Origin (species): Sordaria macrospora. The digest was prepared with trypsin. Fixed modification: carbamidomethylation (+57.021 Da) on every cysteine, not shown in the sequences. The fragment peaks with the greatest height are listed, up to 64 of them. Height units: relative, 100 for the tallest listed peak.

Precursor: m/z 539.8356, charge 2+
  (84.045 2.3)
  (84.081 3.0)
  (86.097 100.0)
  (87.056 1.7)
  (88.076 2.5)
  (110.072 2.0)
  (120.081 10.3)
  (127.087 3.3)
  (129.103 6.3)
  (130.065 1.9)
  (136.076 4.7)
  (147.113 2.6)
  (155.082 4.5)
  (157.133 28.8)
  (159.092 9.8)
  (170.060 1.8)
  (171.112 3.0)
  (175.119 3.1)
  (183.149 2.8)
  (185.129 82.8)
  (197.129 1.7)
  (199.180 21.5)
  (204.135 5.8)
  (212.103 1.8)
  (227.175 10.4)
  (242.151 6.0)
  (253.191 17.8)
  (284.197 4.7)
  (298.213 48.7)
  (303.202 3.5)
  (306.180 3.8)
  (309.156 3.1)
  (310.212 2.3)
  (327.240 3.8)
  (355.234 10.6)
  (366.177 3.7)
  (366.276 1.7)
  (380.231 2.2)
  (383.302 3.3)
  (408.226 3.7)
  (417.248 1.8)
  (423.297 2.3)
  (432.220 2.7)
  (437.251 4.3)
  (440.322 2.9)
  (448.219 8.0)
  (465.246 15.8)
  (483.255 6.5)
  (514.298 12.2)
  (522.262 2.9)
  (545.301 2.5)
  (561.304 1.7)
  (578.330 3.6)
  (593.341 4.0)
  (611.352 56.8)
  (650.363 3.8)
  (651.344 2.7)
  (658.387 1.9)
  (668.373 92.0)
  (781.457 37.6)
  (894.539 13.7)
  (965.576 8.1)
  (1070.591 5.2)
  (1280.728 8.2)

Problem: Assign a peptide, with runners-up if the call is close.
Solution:
1. IALLGPPNVGK - 99%

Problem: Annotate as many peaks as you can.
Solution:
84.081: immonium K-NH3
86.097: immonium L/I
87.056: immonium N
127.087: int. GP-CO
129.103: y1-H2O
147.113: y1
155.082: int. GP
157.133: a2
171.112: int. LG
185.129: b2
199.180: int. LL-CO
204.135: y2
212.103: int. PN
227.175: int. LL
284.197: int. LLG
298.213: b3
303.202: y3
306.180: y6 2+
309.156: int. PPN
355.234: int. ALLG
366.177: int. GPPN
408.226: int. PPNV
417.248: y4
465.246: int. PPNVG
514.298: y5
611.352: y6
651.344: y7-NH3
668.373: y7
781.457: y8
894.539: y9
965.576: y10

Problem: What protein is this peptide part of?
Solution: Uncharacterized protein (SMACR_04438, A0A8S9A540), residues 311 to 321.

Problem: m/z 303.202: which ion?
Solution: Assignment for m/z 303.202: y3, i.e. the last 3 residues (VGK), charge 1+.

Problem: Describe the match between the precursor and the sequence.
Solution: The theoretical m/z is 539.8346, which gives an error of +1.9 ppm.